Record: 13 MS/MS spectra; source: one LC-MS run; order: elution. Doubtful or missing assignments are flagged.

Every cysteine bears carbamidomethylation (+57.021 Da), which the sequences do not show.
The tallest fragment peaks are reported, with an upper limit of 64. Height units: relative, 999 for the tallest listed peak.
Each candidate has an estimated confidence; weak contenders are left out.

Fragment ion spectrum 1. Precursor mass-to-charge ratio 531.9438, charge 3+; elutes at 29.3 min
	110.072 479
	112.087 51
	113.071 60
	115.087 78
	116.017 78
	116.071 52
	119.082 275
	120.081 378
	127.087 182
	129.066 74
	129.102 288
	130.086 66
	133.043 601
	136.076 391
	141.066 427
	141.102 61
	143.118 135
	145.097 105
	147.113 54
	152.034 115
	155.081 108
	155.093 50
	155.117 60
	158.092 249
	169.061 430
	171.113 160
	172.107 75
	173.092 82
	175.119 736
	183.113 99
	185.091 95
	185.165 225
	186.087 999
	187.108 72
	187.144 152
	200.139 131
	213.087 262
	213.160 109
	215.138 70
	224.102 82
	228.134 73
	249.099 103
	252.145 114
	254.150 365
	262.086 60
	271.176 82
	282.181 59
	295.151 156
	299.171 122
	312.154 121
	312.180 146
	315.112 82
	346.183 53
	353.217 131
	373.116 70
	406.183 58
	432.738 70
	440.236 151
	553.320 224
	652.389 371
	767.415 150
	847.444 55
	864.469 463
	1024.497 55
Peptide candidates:
1. ANLVATCPDVLQHR: confident, 99%
Peaks accounted for:
175.119,y1
312.180,y2
440.236,y3
553.320,y4
652.389,y5
767.415,y6
864.469,y7
432.738,y7²⁺
1024.497,y8
186.087,b2
299.171,b3
295.151,y2-NH3
847.444,y7-NH3
169.061,b2-NH3
158.092,a2
271.176,a3
143.118,int(VA-CO)
145.097,int(AT-CO)
155.081,int(AT-H2O)
171.113,int(VA)
173.092,int(AT)
185.091,int(PD-CO)
185.165,int(LV-CO)
200.139,int(NL-CO)
213.087,int(PD)
213.160,int(LV)
228.134,int(NL)
262.086,int(TC)
312.154,int(PDV)
373.116,int(CPD)
110.072,imm. H
112.087,imm. R-NH3
133.043,imm. C(cam)

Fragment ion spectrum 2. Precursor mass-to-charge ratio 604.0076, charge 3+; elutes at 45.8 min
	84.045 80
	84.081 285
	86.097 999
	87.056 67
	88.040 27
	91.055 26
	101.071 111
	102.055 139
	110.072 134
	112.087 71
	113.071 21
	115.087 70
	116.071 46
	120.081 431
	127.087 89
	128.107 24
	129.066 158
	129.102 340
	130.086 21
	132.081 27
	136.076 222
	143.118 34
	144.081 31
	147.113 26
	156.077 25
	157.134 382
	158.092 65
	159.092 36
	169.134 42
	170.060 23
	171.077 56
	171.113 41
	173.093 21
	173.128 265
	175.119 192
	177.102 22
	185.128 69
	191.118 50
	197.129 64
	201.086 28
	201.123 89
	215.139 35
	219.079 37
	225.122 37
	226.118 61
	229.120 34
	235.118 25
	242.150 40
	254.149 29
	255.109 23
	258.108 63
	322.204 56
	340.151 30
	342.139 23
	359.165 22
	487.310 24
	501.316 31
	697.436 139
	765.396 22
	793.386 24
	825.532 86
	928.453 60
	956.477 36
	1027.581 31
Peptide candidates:
1. AIGAELDLSDKPVGLGVR: probable, 90%
Peaks accounted for:
175.119,y1
501.316,y5
697.436,y7
825.532,y8
1027.581,y10
185.128,b2
242.150,b3
158.092,y1-NH3
157.134,a2
254.149,int(PVG)
258.108,int(GAE)
84.045,imm. E-H2O
84.081,imm. K-NH3
86.097,imm. L/I
88.040,imm. D
102.055,imm. E
112.087,imm. R-NH3

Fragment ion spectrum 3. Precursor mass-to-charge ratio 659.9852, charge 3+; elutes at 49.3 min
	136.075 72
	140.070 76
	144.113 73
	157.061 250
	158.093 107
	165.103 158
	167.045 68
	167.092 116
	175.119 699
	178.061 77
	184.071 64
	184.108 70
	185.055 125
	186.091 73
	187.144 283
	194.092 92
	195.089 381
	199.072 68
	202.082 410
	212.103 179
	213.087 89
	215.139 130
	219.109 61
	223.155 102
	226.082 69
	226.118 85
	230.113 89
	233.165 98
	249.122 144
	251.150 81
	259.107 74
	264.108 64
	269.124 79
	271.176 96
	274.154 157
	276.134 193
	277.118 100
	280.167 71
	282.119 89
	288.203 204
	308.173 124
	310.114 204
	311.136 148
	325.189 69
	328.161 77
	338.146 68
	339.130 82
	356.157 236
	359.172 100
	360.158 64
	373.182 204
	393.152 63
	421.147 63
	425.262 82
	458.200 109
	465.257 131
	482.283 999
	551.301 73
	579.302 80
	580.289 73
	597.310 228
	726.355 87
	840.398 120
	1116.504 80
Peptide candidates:
1. SNRFQTLYENENGHIR: probable, 85%
Peaks accounted for:
175.119,y1
288.203,y2
425.262,y3
482.283,y4
202.082,b2
158.093,y1-NH3
271.176,y2-NH3
465.257,y4-NH3
579.302,y5-NH3
184.071,b2-H2O
185.055,b2-NH3
359.172,b6-NH3²⁺
308.173,int(GHI)
136.075,imm. Y

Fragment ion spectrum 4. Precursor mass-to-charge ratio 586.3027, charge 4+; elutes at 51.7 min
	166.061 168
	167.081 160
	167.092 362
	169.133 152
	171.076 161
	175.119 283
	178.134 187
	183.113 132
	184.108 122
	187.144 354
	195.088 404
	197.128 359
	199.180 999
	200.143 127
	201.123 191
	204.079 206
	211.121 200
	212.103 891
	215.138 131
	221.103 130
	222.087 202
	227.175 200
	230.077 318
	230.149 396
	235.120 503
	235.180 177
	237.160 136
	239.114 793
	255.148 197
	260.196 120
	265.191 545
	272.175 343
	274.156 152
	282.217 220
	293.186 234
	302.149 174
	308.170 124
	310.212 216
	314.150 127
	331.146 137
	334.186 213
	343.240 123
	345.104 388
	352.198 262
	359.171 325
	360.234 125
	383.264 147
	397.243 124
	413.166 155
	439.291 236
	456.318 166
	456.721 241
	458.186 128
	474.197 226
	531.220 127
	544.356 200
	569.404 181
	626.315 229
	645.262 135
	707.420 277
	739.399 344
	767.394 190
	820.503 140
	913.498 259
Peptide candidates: no peptide assigned

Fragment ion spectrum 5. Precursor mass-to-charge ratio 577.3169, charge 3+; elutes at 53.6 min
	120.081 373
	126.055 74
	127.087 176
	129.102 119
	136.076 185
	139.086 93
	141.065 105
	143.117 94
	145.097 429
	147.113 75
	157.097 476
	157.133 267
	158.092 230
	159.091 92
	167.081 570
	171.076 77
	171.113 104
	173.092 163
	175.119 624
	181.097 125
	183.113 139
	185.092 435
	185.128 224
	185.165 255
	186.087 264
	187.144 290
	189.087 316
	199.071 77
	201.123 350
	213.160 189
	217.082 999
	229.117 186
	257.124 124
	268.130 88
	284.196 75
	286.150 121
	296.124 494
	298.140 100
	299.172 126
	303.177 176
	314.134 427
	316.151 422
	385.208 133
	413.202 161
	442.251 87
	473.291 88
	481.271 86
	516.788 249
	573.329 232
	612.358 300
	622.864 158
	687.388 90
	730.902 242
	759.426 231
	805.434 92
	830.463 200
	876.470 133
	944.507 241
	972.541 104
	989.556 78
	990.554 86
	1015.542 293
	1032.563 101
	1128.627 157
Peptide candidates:
1. ATPSEVLANAFGLRQR: confident, 99%
Peaks accounted for:
175.119,y1
303.177,y2
481.271,y8²⁺
1032.563,y9
516.788,y9²⁺
573.329,y10²⁺
622.864,y11²⁺
687.388,y12²⁺
730.902,y13²⁺
173.092,b2
158.092,y1-NH3
286.150,y2-NH3
442.251,y3-NH3
612.358,y5-NH3
759.426,y6-NH3
830.463,y7-NH3
944.507,y8-NH3
1015.542,y9-NH3
1128.627,y10-NH3
145.097,a2
257.124,int(ANA)
284.196,int(VLA)
296.124,int(PSE-H2O)
298.140,int(SEV-H2O)
299.172,int(LAN)
314.134,int(PSE)
316.151,int(SEV)
413.202,int(PSEV)
120.081,imm. F

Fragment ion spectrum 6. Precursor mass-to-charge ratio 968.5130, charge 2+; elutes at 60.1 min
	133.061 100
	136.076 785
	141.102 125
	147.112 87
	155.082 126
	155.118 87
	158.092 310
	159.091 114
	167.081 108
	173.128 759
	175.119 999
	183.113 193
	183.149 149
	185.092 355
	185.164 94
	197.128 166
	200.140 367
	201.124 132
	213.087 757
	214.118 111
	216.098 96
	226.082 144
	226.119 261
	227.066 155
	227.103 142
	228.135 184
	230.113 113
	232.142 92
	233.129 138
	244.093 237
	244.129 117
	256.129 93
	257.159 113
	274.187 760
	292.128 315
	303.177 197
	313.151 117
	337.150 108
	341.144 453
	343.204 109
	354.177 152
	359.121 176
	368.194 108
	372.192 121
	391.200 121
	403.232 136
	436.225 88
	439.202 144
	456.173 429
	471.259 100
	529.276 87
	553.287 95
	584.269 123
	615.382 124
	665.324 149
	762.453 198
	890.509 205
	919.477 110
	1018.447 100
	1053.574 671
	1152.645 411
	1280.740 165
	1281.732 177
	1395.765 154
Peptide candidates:
1. SIPDQDKVYQFIVEVR: confident, 99%
Peaks accounted for:
175.119,y1
274.187,y2
403.232,y3
615.382,y5
762.453,y6
890.509,y7
1053.574,y8
1152.645,y9
1280.740,y10
1395.765,y11
201.124,b2
158.092,y1-NH3
257.159,y2-NH3
183.113,b2-H2O
173.128,a2
185.092,int(PD-CO)
213.087,int(PD)
216.098,int(DQ-CO)
244.093,int(DQ)
244.129,int(DK)
292.128,int(YQ)
341.144,int(PDQ)
359.121,int(DQD)
391.200,int(VYQ)
439.202,int(YQF)
456.173,int(PDQD)
471.259,int(QDKV)
584.269,int(PDQDK)
136.076,imm. Y

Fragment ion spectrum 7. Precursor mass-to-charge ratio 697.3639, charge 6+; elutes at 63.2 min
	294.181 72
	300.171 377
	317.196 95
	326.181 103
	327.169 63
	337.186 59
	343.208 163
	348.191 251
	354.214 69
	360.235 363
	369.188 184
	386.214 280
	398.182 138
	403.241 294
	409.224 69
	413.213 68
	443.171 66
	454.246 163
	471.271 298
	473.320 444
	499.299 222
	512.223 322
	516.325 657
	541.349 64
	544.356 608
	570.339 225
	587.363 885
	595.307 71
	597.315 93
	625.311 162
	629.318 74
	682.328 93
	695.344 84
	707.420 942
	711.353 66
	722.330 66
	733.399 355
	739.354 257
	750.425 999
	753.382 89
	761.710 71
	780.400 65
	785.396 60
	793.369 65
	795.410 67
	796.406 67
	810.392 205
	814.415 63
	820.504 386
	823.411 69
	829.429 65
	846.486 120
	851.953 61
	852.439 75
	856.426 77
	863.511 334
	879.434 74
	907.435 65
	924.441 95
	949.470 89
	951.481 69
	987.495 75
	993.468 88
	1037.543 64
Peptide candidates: no reliable match

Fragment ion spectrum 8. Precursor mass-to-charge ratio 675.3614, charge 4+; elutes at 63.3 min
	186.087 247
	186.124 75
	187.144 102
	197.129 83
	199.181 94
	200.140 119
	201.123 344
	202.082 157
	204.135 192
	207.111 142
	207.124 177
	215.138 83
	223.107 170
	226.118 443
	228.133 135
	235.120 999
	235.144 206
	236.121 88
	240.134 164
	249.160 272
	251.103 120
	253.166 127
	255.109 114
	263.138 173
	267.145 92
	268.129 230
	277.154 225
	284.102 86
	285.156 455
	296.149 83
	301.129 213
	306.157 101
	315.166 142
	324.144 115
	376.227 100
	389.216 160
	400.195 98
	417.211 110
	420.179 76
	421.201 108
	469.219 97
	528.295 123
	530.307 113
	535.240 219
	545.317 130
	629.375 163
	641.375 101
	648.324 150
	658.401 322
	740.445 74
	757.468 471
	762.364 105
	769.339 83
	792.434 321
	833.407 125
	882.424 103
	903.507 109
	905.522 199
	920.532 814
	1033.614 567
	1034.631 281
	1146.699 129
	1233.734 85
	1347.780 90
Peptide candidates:
1. NGIYAPHWNINANSLLYVIRGQGK: probable, 90%
Peaks accounted for:
204.135,y2
389.216,y4
545.317,y5
658.401,y6
757.468,y7
920.532,y8
1033.614,y9
1146.699,y10
1233.734,y11
1347.780,y12
285.156,b3
833.407,b15²⁺
186.124,y2-H2O
315.166,y3-NH3
528.295,y5-NH3
641.375,y6-NH3
740.445,y7-NH3
903.507,y8-NH3
267.145,b3-H2O
268.129,b3-NH3
306.157,int(APH)
421.201,int(PHW)
469.219,int(YAPH)
535.240,int(PHWN)
648.324,int(PHWNI)
762.364,int(PHWNIN)

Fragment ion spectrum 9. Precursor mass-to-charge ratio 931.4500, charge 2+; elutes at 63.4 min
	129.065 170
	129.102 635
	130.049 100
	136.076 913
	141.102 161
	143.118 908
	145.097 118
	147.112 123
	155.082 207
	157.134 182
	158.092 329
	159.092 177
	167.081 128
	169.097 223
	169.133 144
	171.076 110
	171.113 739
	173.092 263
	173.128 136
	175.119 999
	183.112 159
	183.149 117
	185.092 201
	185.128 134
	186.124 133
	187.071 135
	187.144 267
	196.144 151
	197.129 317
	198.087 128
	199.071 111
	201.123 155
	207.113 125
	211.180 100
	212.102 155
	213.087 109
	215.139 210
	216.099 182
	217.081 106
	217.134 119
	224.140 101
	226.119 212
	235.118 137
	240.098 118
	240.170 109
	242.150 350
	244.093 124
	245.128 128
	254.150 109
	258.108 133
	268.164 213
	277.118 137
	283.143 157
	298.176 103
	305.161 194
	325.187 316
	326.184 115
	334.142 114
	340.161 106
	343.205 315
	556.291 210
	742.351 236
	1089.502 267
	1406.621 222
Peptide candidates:
1. GIATITTDAFEGEAYFR: probable, 90%
Peaks accounted for:
175.119,y1
556.291,y4
742.351,y6
1089.502,y9
1406.621,y12
171.113,b2
242.150,b3
158.092,y1-NH3
305.161,y2-NH3
224.140,b3-H2O
325.187,b4-H2O
143.118,a2
145.097,int(AT-CO)
155.082,int(AT-H2O)
157.134,int(IA-CO)
173.092,int(AT)
185.128,int(IA)
187.071,int(DA)
187.144,int(TI-CO)
197.129,int(TI-H2O)
199.071,int(TD-H2O)
215.139,int(TI)
217.081,int(TD)
240.098,int(GEA-H2O)
258.108,int(GEA)
277.118,int(FE)
334.142,int(DAF)
136.076,imm. Y

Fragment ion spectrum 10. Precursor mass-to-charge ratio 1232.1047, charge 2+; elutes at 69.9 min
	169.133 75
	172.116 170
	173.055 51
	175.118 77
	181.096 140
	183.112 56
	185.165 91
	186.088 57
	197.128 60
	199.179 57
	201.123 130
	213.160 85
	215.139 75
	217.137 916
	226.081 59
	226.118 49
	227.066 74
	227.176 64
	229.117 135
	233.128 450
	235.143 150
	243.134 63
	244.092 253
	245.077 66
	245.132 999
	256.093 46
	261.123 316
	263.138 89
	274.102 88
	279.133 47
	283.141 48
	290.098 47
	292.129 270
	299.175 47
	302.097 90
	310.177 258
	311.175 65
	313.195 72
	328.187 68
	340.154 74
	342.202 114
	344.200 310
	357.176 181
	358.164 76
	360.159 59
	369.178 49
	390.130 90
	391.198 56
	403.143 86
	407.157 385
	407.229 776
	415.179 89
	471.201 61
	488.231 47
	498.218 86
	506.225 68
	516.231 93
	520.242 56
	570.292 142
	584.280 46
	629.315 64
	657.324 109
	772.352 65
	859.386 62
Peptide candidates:
1. MLVYQDLLTGDELLSDSYPYK: probable, 90%
Peaks accounted for:
310.177,y2
407.229,y3
570.292,y4
657.324,y5
772.352,y6
859.386,y7
245.132,b2
344.200,b3
217.137,a2
256.093,int(TGD-H2O)
274.102,int(TGD)
290.098,int(SDS)
302.097,int(GDE)
342.202,int(DLL)
357.176,int(QDL)
358.164,int(DEL)
391.198,int(VYQ)
403.143,int(TGDE)
407.157,int(YQD)
506.225,int(VYQD)
520.242,int(YQDL)

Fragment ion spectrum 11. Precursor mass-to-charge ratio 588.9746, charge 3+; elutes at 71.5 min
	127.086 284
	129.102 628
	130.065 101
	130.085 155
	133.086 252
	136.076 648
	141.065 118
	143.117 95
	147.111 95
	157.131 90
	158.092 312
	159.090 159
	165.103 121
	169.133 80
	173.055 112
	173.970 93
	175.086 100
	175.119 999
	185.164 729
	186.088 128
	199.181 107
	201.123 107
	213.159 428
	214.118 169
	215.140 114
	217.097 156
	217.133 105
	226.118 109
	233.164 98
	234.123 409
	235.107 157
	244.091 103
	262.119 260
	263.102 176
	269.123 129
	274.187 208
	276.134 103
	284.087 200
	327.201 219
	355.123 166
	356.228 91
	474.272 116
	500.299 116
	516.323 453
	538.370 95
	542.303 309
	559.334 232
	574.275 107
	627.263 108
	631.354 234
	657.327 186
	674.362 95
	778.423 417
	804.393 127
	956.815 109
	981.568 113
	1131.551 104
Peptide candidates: unassigned

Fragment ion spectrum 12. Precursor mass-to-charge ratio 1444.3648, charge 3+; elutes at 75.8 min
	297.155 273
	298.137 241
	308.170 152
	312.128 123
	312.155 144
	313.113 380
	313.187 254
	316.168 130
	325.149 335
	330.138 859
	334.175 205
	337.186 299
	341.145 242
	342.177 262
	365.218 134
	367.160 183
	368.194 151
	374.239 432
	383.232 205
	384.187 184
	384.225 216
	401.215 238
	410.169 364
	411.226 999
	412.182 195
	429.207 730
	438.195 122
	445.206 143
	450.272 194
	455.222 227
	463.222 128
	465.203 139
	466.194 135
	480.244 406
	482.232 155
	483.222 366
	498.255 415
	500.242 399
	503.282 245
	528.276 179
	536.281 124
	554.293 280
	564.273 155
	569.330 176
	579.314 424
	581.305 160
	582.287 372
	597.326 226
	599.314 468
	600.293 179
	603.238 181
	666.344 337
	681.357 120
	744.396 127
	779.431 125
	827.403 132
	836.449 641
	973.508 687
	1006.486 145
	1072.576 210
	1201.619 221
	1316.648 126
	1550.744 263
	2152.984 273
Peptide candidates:
1. AVSQNVVPALESVFFDLNFTPNEFDSFDEVHGLYEGGIK: probable, 90%
Peaks accounted for:
374.239,y4
503.282,y5
666.344,y6
779.431,y7
836.449,y8
973.508,y9
1072.576,y10
1201.619,y11
1316.648,y12
1550.744,y14
2152.984,y19
500.242,b5
599.314,b6
528.276,y10-NH3²⁺
368.194,b4-H2O
482.232,b5-H2O
483.222,b5-NH3
581.305,b6-H2O
582.287,b6-NH3
681.357,b7-NH3
308.170,int(HGL)
312.128,int(SQN-H2O)
313.187,int(NVV)
330.138,int(SQN)
334.175,int(SVF)
341.145,int(PNE)
342.177,int(QNV)
410.169,int(FFD)
411.226,int(PALE)
429.207,int(VSQN)
498.255,int(PALES)
597.326,int(PALESV)
603.238,int(PNEFD)

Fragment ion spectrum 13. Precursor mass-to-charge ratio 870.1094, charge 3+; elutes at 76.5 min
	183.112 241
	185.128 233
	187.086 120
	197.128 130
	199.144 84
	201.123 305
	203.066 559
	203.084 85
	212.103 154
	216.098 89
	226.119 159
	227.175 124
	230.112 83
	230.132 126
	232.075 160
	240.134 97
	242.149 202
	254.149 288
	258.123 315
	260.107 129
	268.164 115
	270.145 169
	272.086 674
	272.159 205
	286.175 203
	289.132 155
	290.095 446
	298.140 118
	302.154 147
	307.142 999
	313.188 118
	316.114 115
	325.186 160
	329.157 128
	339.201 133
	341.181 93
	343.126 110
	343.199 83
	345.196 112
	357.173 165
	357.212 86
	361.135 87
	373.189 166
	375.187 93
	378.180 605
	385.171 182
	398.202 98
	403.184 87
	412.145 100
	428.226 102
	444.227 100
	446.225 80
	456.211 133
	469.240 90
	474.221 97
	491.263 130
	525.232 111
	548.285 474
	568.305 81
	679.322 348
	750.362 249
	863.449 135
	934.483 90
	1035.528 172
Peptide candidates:
1. SDSLASAGATSVVAWAVTALAMGLACK: confident, 99%
Peaks accounted for:
307.142,y2
378.180,y3
491.263,y4
548.285,y5
679.322,y6
750.362,y7
863.449,y8
934.483,y9
1035.528,y10
203.066,b2
290.095,b3
403.184,b4
474.221,b5
289.132,y2-H2O
272.086,b3-H2O
385.171,b4-H2O
456.211,b5-H2O
375.187,a4
446.225,a5
183.112,int(SL-H2O)
185.128,int(LA)
199.144,int(VV)
201.123,int(SL)
203.084,int(AM)
212.103,int(ASA-H2O)
216.098,int(SAG)
230.112,int(ASA)
232.075,int(AC)
242.149,int(GLA)
254.149,int(SLA-H2O)
258.123,int(AW)
260.107,int(AMG)
268.164,int(SVV-H2O)
272.159,int(SLA)
286.175,int(SVV)
302.154,int(MGL)
329.157,int(AWA)
343.199,int(LASA)
357.212,int(SVVA)
373.189,int(LAMG)
428.226,int(VAWA)

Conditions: The sample was digested using trypsin. These are HCD spectra.